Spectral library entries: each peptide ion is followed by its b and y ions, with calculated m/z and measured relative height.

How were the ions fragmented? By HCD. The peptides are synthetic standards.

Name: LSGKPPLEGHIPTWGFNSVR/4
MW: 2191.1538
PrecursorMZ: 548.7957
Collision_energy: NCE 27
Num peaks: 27
159.092 39 immonium W
175.119 9 y1
201.123 23 b2
274.187 10 y2
311.669 18 y5^2
340.180 6 y6^2
361.219 33 y3
433.219 14 y7^2
475.262 100 y4
508.780 38 b10^2
524.284 4 b15^3
532.270 47 y9^2
565.322 21 b11^2
602.981 14 y16^3
622.331 38 y5
657.341 6 y11^2
664.372 42 b13^2
664.687 8 y18^3
679.352 75 y6
693.697 33 y19^3
757.412 9 b14^2
785.922 40 b15^2
855.442 10 y15^2
903.968 23 y16^2
1016.552 7 b10
1063.532 26 y9
1129.636 10 b11

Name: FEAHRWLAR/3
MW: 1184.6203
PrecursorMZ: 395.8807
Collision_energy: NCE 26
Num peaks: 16
175.119 5 y1
246.156 2 y2
273.163 1 y4^2
277.118 8 b2
321.161 1 b5^2
348.155 1 b3
351.214 5 y5^2
359.240 2 y3
414.201 1 b6^2
419.743 14 y6^2
455.262 100 y7^2
485.214 1 b4
506.262 1 b8^2
519.783 77 y8^2
545.319 4 y4
641.315 1 b5

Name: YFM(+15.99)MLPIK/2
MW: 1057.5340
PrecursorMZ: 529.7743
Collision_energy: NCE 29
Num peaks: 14
147.113 28 y1
260.197 6 y2
311.139 22 b2
357.250 94 y3
374.708 5 y6^2
448.243 32 y7^2
458.174 25 b3
470.334 20 y4
589.215 7 b4
601.374 39 y5
702.299 7 b5
748.410 100 y6
799.352 4 b6
895.478 38 y7